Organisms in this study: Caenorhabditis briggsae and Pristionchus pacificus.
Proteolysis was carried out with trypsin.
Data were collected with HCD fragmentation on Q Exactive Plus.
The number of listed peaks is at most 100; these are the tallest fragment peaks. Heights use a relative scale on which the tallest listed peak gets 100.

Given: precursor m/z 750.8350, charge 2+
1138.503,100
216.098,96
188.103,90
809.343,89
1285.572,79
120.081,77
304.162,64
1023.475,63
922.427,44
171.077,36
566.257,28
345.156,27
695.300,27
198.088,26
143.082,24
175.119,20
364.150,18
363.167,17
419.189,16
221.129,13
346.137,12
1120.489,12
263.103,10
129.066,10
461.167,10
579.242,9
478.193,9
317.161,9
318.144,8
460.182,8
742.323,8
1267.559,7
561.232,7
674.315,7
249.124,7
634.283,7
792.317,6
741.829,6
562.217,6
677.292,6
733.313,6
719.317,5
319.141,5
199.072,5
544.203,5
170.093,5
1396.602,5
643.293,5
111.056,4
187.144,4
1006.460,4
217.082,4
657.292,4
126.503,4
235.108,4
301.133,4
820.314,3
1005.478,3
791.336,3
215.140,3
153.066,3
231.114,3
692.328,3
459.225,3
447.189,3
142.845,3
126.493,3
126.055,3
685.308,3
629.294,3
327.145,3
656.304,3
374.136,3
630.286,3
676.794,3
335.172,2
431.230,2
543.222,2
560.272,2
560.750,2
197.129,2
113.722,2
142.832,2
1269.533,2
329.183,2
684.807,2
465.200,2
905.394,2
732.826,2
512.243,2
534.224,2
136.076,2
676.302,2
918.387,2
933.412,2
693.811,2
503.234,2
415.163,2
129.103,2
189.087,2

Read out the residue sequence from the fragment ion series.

The precursor sits at m/z 750.8350 with charge 2+, so the neutral mass is 1499.655 Da.

With water plus a proton (19.018) as the starting point, the y ladder from the C-terminus reads:
y1 175.119: +156.101 = R
y2 304.162: +129.043 = E
y3 419.189: +115.027 = D
y4 566.257: +147.068 = F
y5 695.300: +129.043 = E
y6 809.343: +114.043 = N
y7 922.427: +113.084 = L/I
y8 1023.475: +101.048 = T
y9 1138.503: +115.028 = D
y10 1285.572: +147.069 = F
What remains between the final y ion and the whole peptide (MH+)? 215.09 = a gap, perhaps N + T, or Q + S

b ladder from the N-terminus, baseline proton = 1.007:
b2 216.098: +215.091 = a gap, perhaps N + T, or Q + S
b3 363.167: +147.069 = F
b4 478.193: +115.026 = D
b5 579.242: +101.049 = T
b6 692.328: +113.086 = L/I

Sequence with mass gaps: [215.091]FDTLNEFDER. L stands for leucine or isoleucine, which have the same mass.

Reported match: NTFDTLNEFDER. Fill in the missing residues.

- NT: calculated 215.091, observed 215.091
Peptide mass: 1499.653 Da (calculated).

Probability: 0.99
Peak labels:
1138.503  y9
216.098  b2
188.103  a2
809.343  y6
1285.572  y10
120.081  imm. F
304.162  y2
1023.475  y8
922.427  y7
566.257  y4
345.156  b3-H2O
695.300  y5
198.088  b2-H2O
175.119  y1
364.150  internal TFD
363.167  b3
419.189  y3
221.129  internal TF-CO
346.137  b3-NH3
1120.489  y9-H2O
263.103  internal FD
461.167  b4-NH3
579.242  b5
478.193  b4
460.182  b4-H2O
742.323  parent-NH3++
1267.559  y10-H2O
561.232  b5-H2O
674.315  b6-H2O
249.124  internal TF
634.283  y10-H2O++
792.317  y6-NH3
741.829  parent-H2O++
562.217  b5-NH3
677.292  y5-H2O
199.072  b2-NH3
643.293  y10++
187.144  internal TL-CO
217.082  internal DT
235.108  internal FD-CO
791.336  y6-H2O
215.140  internal TL
231.114  internal TF-H2O
692.328  b6
685.308  y11-H2O++ 13C
335.172  a3
560.750  y9-H2O++
197.129  internal TL-H2O
329.183  internal TLN
684.807  y11-H2O++
465.200  internal TFDT
905.394  y7-NH3
512.243  y8++
918.387  b8-NH3
693.811  y11++
503.234  y8-H2O++
189.087  internal DT-CO